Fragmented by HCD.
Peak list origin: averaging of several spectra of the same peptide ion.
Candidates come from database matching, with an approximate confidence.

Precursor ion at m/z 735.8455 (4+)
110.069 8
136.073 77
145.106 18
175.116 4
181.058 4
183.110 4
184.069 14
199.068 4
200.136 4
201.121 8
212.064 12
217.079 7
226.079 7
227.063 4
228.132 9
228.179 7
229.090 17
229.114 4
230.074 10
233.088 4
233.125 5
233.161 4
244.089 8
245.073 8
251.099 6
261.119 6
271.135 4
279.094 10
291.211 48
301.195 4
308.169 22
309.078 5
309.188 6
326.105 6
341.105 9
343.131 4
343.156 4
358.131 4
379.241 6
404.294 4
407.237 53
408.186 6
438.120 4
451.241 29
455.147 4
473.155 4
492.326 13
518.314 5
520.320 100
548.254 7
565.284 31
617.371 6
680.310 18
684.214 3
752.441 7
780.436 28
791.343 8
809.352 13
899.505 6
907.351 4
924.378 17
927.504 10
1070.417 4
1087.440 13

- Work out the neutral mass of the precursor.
  A neutral mass of 2939.353 Da follows from (m/z − 1.00728) × 4.

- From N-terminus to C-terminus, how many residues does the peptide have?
  21 amino acid residues.

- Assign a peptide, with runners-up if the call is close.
  * (itraq4)-YVLPYFLNNNENDIYDEDNC(cam)K(itraq4) (99%)

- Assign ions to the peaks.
  136.073 = Y immonium; 145.106 = whole tag; 200.136 = int LN-CO; 201.121 = int DI-CO; 217.079 = int DE-CO; 226.079 = int NE-H2O; 227.063 = int DE-H2O; 228.132 = int LN; 229.090 = int NN; 229.114 = int DI; 230.074 = int ND; 233.125 = int PY-CO; 244.089 = int NE; 245.073 = int DE; 251.099 = int YD-CO; 261.119 = int PY; 279.094 = int YD; 291.211 = y1; 308.169 = b1; 343.131 = int NNN; 343.156 = int NDI; 358.131 = int NNE; 379.241 = a2; 407.237 = b2; 408.186 = int PYF; 451.241 = y2; 473.155 = int NEND; 492.326 = a3; 520.320 = b3; 548.254 = y3-NH3; 565.284 = y3; 617.371 = b4; 680.310 = y4; 752.441 = a5; 780.436 = b5; 791.343 = y5-H2O; 809.352 = y5; 899.505 = a6; 907.351 = y6-NH3; 924.378 = y6; 927.504 = b6; 1070.417 = y7-NH3; 1087.440 = y7

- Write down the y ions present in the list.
  y1, y2, y3, y4, y5, y6 and y7.